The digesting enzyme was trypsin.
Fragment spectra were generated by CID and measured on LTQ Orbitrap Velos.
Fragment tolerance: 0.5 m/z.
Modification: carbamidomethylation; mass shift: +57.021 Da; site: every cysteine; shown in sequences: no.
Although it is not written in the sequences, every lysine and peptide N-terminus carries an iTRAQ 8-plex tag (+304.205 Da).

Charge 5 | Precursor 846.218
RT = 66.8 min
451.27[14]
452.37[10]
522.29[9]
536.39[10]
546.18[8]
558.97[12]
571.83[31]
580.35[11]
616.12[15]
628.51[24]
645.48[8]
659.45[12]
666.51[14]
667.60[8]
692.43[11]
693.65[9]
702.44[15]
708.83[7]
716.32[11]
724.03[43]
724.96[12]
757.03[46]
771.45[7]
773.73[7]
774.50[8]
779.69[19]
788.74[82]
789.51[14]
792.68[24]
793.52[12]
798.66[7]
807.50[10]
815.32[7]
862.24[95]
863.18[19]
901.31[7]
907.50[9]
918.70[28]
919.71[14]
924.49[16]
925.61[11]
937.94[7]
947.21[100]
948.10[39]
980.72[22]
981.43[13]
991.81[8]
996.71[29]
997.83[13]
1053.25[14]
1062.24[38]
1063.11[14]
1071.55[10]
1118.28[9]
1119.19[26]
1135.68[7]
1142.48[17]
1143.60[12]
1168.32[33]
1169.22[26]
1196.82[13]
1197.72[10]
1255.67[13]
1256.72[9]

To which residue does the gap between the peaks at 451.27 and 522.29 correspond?
The difference is 71.02, which corresponds to alanine (A), residue mass 71.04.

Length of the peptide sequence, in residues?
32 residues in total.

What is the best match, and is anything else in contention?
FQSSAVM[+15.9949]ALQEACESYLVGLFEDTNLCAIHAK (confidence 90%)

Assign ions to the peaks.
- y14^2+, 947.21
- y12^2+, 862.24
- y11^2+, 788.74
- y17^3+ or b11^2+, 757.03
- y10^2+, 724.03
- b16^2+, 1062.24
- b18^2+, 1168.32
- b8^2+, 571.83
- y15^2+, 996.71
- y13^2+, 918.70
- b8, 1142.48
- b6, 924.49
- y8^2+, 616.12
- y1, 451.27
- y9^2+, 666.51
- b19^2+, 1196.82
- b9, 1255.67
- y7^2+, 558.97
- b8 13C, 1143.60
- y3, 659.45
- b6 13C, 925.61
- b2, 580.35
- b7, 1071.55
- b5-H2O, 807.50
- b9 13C, 1256.72
- b6-NH3, 907.50
- y2, 522.29
- y23^3+, 991.81

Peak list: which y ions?
y1, y2, y3, y7, y8, y9, y10, y11, y12, y13, y14, y15 and y23.